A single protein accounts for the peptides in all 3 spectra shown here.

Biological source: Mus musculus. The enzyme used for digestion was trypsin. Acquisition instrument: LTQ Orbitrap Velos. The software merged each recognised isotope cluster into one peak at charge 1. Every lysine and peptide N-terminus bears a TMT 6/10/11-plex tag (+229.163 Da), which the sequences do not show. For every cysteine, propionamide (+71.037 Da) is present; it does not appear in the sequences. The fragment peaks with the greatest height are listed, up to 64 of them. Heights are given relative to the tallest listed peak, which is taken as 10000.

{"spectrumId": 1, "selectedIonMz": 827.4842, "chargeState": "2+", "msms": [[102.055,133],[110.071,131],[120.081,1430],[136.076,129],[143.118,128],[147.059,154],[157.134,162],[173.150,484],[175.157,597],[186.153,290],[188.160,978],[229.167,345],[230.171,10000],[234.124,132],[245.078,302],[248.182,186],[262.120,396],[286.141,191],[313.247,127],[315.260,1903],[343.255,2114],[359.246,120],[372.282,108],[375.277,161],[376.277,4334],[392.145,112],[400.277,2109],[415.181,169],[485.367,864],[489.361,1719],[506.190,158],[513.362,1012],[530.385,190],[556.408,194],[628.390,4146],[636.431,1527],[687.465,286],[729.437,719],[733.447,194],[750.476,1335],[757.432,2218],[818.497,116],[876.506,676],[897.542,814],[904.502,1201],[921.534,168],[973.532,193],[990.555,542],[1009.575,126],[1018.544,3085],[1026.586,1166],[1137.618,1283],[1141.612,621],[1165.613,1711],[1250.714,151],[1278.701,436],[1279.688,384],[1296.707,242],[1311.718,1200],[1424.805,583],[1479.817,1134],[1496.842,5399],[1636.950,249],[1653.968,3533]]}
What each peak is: y1 +K at 376.277 | y2 +I at 489.361 | y3 +F at 636.431 | y4 +N at 750.476 | y5 +F at 897.542 | y6 +E at 1026.586 | y7 +D at 1141.612 | y9 +GL at 1311.718 | b1 +L at 343.255 | b2 +G at 400.277 | b3 +L at 513.362 | b4 +D at 628.390 | b5 +E at 757.432 | b6 +F at 904.502 | b7 +N at 1018.544 | b8 +F at 1165.613 | b9 +I at 1278.701 | y4-NH3 at 733.447 | a1 at 315.260 | a2 at 372.282 | a3 at 485.367 | a5 at 729.437 | a6 at 876.506 | a7 at 990.555 | a8 at 1137.618 | parent at 1653.968 | internal-FN-CO at 234.124 | internal-DE at 245.078 | internal-FN at 262.120 | internal-GLD at 286.141 | internal-DEF at 392.145 | internal-GLDE at 415.181 | internal-DEFN at 506.190 | immonium E at 102.055 | immonium F at 120.081 | whole tag at 230.171
Top candidate: LGLDEFNFIK
ID confidence: 99%

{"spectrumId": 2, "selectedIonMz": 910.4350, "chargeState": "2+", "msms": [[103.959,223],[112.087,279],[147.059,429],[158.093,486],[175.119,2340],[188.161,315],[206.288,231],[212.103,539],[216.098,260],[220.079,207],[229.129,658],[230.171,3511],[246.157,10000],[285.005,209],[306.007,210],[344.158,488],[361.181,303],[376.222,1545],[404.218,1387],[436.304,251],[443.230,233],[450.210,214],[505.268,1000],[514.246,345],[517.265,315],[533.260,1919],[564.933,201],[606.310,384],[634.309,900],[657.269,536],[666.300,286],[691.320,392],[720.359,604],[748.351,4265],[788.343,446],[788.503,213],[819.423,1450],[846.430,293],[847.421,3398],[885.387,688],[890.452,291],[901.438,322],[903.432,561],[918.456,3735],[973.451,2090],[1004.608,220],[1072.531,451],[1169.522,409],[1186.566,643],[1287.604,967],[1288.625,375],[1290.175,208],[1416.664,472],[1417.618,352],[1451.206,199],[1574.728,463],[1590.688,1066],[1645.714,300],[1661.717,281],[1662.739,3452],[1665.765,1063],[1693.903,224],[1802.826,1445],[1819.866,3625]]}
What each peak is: y1 +R at 175.119 | y2 +A at 246.157 | y3 +D at 361.181 | y6 +CGV at 691.320 | y9 +APN at 973.451 | y10 +V at 1072.531 | y11 +N at 1186.566 | y12 +T at 1287.604 | y13 +E at 1416.664 | b1 +C at 404.218 | b2 +E at 533.260 | b3 +T at 634.309 | b4 +N at 748.351 | b5 +V at 847.421 | b6 +A at 918.456 | b12 at 1574.728 | y1-NH3 at 158.093 | y2-NH3 at 229.129 | y3-NH3 at 344.158 | y4-NH3 at 443.230 | y7-NH3 at 788.343 | y8-NH3 at 885.387 | a1 at 376.222 | a2 at 505.268 | a3 at 606.310 | a4 at 720.359 | a5 at 819.423 | parent-H2O^2+ at 901.438 | parent at 1819.866 | internal-PN at 212.103 | internal-TN at 216.098 | internal-PNCGVD at 657.269 | immonium R-NH3 at 112.087 | whole tag at 230.171
Top candidate: CETNVAPNCGVDAR
ID confidence: 99%

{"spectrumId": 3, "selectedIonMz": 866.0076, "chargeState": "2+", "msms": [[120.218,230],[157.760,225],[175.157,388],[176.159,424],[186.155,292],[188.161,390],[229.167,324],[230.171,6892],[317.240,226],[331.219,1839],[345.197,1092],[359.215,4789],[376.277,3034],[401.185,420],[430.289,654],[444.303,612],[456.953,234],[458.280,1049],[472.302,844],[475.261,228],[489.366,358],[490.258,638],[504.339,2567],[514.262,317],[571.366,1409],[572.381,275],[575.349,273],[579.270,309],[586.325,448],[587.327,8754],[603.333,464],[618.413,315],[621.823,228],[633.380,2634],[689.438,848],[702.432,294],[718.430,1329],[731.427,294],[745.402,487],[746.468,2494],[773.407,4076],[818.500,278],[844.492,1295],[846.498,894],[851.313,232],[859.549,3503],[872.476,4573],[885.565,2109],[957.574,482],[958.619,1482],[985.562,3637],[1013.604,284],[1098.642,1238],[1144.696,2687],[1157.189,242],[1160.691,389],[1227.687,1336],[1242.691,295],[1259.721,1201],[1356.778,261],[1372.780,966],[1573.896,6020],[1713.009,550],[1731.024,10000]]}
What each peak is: y1 +K at 376.277 | y2 +Q at 504.339 | y3 +E at 633.380 | y4 +L at 746.468 | y5 +L at 859.549 | y6 +V at 958.619 | y7 +W at 1144.696 | y8 +D at 1259.721 | b1 +E at 359.215 | b2 +I at 472.302 | b3 +D at 587.327 | b4 +W at 773.407 | b5 +V at 872.476 | b6 +L at 985.562 | b7 +L at 1098.642 | b8 +E at 1227.687 | y8-NH3 at 1242.691 | a1 at 331.219 | a2 at 444.303 | parent at 1731.024 | internal-DWV at 401.185 | whole tag at 230.171
Top candidate: EIDWVLLEQK
ID confidence: 99%

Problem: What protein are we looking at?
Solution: Protein kinase C epsilon type (Prkce, P16054).

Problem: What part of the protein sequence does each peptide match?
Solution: CETNVAPNCGVDAR (284-297), LGLDEFNFIK (403-412), EIDWVLLEQK (670-679).

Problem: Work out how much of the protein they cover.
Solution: The protein has 737 residues and they cover 34 of them (5%).